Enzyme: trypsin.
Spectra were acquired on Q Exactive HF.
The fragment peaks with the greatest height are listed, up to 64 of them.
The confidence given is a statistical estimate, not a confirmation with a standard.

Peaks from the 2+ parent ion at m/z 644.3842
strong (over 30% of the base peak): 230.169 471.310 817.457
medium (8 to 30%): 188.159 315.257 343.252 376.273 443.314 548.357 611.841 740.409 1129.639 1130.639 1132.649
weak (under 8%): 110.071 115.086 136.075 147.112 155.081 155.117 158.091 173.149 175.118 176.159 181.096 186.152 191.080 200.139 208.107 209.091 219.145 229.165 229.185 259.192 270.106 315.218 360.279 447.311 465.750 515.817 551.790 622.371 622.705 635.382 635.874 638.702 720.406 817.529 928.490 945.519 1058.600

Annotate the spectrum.
* 230.169 = intact tag
* 471.310 = b2
* 817.457 = y6
* 343.252 = b1
* 315.257 = a1
* 548.357 = y3
* 740.409 = b5
* 376.273 = y1
* 443.314 = a2
* 447.311 = y2
* 945.519 = y7
* 270.106 = internal PGD
* 635.874 = prec-NH3^2
* 635.382 = prec-H2O^2
* 928.490 = y7-NH3
* 720.406 = y5
* 155.081 = internal PG

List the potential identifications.
1) [TMT6plex]-LQPGDTAK[TMT6plex]	very high, 99%

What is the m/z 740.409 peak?
You are looking at b5 at m/z 740.409, which corresponds to the first 5 residues (LQPGD), charge 1+.

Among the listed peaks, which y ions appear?
y1, y2, y3, y5, y6 and y7.

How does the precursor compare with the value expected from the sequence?
The expected m/z is 644.3873, making the error -4.8 ppm.

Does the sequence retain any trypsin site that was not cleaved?
Count: 0.